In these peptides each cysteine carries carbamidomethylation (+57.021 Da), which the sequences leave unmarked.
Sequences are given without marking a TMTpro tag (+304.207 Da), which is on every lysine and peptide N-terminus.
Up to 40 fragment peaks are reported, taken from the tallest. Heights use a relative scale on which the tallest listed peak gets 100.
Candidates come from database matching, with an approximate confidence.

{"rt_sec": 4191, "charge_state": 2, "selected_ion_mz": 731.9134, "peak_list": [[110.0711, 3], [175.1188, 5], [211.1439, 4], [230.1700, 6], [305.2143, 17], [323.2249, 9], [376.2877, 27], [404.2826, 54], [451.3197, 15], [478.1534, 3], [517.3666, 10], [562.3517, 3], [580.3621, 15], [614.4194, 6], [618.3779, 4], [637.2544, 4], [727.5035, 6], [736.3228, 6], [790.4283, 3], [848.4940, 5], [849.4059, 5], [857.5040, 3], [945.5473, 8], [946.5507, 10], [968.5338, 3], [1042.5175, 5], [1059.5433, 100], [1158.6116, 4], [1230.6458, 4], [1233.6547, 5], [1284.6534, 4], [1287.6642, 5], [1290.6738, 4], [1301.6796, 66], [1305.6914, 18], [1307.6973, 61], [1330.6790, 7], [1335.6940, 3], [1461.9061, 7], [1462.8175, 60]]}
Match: VPLIVAACCR, very high
Modifications: only the fixed ones; Calculated mass: 1461.8121 Da; Explained intensity: 51%; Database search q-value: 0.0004; Protein match: Rho GTPase activating protein 23 (Arhgap23, F1M2D4); Protein positions: 946-955
Ion assignments: 175.1188: y1, 305.2143: cleaved tag, 376.2877: a1, 404.2826: b1, 478.1534: y3-NH3, 614.4194: b3, 637.2544: y5, 727.5035: b4, 736.3228: y6, 849.4059: y7, 1042.5175: y9-NH3, 1059.5433: y9, 1462.8175: p

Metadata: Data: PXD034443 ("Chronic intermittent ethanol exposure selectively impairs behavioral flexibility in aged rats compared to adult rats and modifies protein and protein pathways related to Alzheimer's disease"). Species of origin: Rattus norvegicus. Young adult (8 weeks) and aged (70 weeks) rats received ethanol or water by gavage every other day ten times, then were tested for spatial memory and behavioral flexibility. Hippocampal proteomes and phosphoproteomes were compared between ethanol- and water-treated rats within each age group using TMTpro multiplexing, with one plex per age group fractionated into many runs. Proteins were subjected to digestion with trypsin. The experiment used Q Exactive HF as its mass spectrometer.